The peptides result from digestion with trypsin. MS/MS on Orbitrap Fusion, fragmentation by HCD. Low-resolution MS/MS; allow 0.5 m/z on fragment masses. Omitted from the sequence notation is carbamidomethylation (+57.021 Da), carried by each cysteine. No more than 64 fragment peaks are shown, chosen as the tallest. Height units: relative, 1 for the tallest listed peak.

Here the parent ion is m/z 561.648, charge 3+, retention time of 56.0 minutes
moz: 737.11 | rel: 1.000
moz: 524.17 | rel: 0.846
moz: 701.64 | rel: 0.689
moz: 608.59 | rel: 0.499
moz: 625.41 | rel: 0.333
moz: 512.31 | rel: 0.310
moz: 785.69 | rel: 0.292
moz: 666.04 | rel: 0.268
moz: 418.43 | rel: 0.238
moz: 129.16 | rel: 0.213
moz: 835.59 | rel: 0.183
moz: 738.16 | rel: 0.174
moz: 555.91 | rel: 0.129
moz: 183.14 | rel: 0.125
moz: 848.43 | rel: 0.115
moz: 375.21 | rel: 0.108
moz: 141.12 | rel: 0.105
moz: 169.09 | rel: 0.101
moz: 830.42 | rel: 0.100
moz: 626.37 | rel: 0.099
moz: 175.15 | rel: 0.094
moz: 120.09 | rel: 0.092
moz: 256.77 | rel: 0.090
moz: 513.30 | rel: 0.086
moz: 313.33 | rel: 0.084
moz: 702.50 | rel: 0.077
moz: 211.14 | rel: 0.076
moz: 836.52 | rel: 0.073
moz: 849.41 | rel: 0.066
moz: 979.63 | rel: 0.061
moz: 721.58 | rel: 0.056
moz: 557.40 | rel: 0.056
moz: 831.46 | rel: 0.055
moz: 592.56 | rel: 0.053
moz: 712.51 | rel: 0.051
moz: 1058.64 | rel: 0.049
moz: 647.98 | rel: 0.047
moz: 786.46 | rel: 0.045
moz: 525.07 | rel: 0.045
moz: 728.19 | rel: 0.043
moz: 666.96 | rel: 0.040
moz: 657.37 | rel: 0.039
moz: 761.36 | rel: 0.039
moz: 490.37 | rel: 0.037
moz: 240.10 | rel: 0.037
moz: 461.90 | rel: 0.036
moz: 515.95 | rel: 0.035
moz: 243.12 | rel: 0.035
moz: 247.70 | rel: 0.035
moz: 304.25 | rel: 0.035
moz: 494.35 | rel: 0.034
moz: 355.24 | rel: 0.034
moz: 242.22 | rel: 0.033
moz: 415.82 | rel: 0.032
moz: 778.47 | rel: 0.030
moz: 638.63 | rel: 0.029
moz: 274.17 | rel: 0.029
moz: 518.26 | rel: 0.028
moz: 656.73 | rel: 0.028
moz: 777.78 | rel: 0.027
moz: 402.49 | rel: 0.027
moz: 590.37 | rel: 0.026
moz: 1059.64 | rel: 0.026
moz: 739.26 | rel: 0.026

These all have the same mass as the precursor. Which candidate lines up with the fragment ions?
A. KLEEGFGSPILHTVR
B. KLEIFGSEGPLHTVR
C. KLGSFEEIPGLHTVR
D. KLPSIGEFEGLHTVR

The answer is A, KLEEGFGSPILHTVR. The number of matched b and y ions is 22 for A, 12 for B, 11 for C and 11 for D.

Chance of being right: 0.99
Ions assigned:
175.15 → y1 +R
274.17 → y2 +V
375.21 → y3 +T
512.31 → y4 +H
256.77 → y4 2+
625.41 → y5 +L
313.33 → y5 2+
835.59 → y7 +PI
418.43 → y7 2+
461.90 → y8 2+ +S
979.63 → y9 +G
490.37 → y9 2+
592.56 → y11 2+ +GF
242.22 → b2 +KL
557.40 → b5 +EEG
761.36 → b7 +FG
848.43 → b8 +S
1058.64 → b10 +PI
494.35 → y4-H2O
830.42 → b8-H2O
555.91 → precursor-H2O 3+
120.09 → imm(F)
513.30 → y4 M+1
626.37 → y5 M+1
831.46 → b8-H2O M+1
836.52 → y7 M+1
849.41 → b8 M+1
1059.64 → b10 M+1